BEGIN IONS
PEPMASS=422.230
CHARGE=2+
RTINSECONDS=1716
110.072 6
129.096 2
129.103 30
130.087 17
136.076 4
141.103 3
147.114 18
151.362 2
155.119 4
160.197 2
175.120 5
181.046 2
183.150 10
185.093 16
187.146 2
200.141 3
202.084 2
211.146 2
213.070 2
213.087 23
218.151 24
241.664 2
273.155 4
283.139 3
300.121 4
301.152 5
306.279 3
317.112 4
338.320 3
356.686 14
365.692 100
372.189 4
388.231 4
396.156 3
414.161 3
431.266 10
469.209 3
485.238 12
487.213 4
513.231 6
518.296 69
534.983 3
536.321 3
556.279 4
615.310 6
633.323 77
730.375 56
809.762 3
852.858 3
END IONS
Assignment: LPDSGGVAK [0.90]
Modified residues: none
Monoisotopic mass: 842.4498 Da
Share of listed intensity explained: 84%
Backbone bonds with an ion: 6 of 8
From protein: CCR4-NOT transcription complex subunit 1 (CNOT1, A5YKK6)
Taxon: Homo sapiens
Stretches of unproven order: G5-V7
Peak labels:
mz,ion
147.114,y1
218.151,y2
431.266,y5
518.296,y6
633.323,y7
730.375,y8
365.692,y8 2+
211.146,b2
129.103,y1-H2O
130.087,y1-NH3
200.141,y2-H2O
615.310,y7-H2O
356.686,y8-H2O 2+
183.150,a2
185.093,PD-CO internal
202.084,SGG internal
213.087,PD internal
300.121,PDS internal
301.152,SGGV internal
317.112,DSGG internal
414.161,PDSGG internal
513.231,PDSGGV internal

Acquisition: Sample: Homo sapiens. The fragmentation method was HCD.